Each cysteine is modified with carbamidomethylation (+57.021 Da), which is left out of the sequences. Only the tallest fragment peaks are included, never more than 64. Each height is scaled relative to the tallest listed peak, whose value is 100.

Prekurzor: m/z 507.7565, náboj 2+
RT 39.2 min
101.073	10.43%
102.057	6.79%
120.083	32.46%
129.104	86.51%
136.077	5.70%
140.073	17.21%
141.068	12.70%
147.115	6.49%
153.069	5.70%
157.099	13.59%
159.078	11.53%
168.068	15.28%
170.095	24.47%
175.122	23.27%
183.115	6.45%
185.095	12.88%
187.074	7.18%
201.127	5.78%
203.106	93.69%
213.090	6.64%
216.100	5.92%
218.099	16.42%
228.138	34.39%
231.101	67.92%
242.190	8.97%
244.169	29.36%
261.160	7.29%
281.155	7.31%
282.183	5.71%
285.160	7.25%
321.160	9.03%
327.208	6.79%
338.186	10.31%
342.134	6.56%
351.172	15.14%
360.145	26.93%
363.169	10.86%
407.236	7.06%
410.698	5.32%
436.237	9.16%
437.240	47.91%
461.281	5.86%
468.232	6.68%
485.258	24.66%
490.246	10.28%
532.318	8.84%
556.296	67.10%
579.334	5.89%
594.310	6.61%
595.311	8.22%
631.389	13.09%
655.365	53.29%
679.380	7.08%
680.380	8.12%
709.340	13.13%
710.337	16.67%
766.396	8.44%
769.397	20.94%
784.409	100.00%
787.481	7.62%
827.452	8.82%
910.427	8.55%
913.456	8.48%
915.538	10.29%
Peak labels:
- 175.12: y(1)
- 338.19: y(2)
- 485.26: y(3)
- 556.30: y(4)
- 655.37: y(5)
- 784.41: y(6)
- 913.46: y(7)
- 231.10: b(2)
- 360.15: b(3)
- 321.16: y(2)-NH3
- 468.23: y(3)-NH3
- 766.40: y(6)-H2O
- 213.09: b(2)-H2O
- 342.13: b(3)-H2O
- 203.11: a(2)
- 102.06: imm E
- 120.08: imm F
- 136.08: imm Y
ID: TEEVAFYR
Confidence: 99%
Bonds covered: 7 of 7; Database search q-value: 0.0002; From protein: Master regulator for biofilm formation via regulation of RNase Y (rnyA, A0A1D2L3A4); Taxon: Brochothrix thermosphacta

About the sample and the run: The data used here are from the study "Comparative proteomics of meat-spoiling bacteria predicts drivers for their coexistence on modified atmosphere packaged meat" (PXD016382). Recorded for this sample: material: bacterial cells; medium: meat simulation medium; time: exponential growth phase. Proteolysis: trypsin. Spectra from Q Exactive HF-X, fragmentation method HCD.